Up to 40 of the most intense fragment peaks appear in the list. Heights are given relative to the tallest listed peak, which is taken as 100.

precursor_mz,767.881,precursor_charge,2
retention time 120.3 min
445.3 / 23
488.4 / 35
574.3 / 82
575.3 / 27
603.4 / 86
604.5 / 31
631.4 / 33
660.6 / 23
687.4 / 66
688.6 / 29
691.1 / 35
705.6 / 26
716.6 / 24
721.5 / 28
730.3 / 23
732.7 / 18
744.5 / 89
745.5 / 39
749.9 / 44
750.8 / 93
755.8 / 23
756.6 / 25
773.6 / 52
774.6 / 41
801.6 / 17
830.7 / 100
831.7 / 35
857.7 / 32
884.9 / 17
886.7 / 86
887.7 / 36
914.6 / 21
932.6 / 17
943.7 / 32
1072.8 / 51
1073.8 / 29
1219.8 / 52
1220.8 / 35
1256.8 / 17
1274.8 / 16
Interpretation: E[Carbamidomethyl]EFWLGLDNLNK - doubtful, 35%; EE[Carbamidomethyl]FWLGLDNLNK - doubtful, 35%; none of these - doubtful, 30%
Positional isomers that this scan does not fully resolve.
Precursor neutral mass: 1533.747 Da
What each peak is (top candidate):
mz,ion
488.4,y4
603.4,y5 +D
716.6,y6 +L
773.6,y7 +G
886.7,y8 +L
1072.8,y9 +W
1219.8,y10 +F
932.6,b7
1274.8,b10 +DNL
756.6,y7-NH3
445.3,b3-H2O
631.4,b4-H2O
744.5,b5-H2O
801.6,b6-H2O
914.6,b7-H2O
1256.8,b10-H2O
604.5,y5+i
745.5,b5-H2O+i
887.7,y8+i
1073.8,y9+i
1220.8,y10+i

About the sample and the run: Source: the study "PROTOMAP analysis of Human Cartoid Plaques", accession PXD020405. The sample under study is from Homo sapiens. Sample conditions: material: carotid atherosclerotic plaque tissue; clinical group: carotid atherosclerosis; method: SDS-PAGE in-gel tryptic digest, label-free LC-MS/MS; fraction: gel band 1. Cleavage enzyme: trypsin. Fragment ions were generated by CID. Fragments were measured at unit resolution, so match them within 0.5 m/z.